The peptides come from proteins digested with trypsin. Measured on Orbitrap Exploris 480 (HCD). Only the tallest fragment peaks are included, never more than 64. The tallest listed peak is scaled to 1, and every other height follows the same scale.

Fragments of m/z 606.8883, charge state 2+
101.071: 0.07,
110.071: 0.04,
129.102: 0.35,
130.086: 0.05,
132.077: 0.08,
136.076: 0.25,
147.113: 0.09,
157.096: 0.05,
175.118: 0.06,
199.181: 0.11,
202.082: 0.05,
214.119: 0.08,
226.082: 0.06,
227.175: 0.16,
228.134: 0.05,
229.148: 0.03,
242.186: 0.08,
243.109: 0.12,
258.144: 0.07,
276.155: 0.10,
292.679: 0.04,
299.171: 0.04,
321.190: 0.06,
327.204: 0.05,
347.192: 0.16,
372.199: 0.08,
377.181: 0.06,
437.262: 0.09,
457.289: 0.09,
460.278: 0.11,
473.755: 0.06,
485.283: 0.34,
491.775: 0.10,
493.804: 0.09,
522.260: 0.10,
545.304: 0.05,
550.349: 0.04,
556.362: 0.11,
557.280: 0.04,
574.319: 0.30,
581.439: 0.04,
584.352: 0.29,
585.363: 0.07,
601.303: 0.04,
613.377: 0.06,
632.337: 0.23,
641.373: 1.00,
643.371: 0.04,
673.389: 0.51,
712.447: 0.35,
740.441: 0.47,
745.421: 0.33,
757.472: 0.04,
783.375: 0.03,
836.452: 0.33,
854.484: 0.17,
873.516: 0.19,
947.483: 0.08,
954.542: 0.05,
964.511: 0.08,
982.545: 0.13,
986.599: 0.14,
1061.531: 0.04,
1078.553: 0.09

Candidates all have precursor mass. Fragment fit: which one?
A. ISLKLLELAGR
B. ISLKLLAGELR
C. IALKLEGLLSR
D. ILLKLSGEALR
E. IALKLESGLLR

ILLKLSGEALR, option D.

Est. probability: 99%
Peak labels: y7 = 745.421 | y6 = 632.337 | y8 = 873.516 | b2 = 227.175 | y9 = 986.599 | a2 = 199.181 | y8++ = 437.262 | y9++ = 493.804 | int. LSG = 258.144 | y1 = 175.118 | y5 = 545.304 | y10++ = 550.349 | b5 = 581.439
Another precursor seems to contribute: RQSIVGVNQYVNLAEK/3 at m/z 606.67, with y1 = 147.113 | y2 = 276.155 | y3 = 347.192 | b3 = 372.199 | y4 = 460.278 | b4 = 485.283 | y5 = 574.319 | b5 = 584.352 | b6 = 641.373 | y6 = 673.389 | b7 = 740.441 | y7 = 836.452 | b8 = 854.484 | y8 = 964.511 | b9 = 982.545 | y9 = 1078.553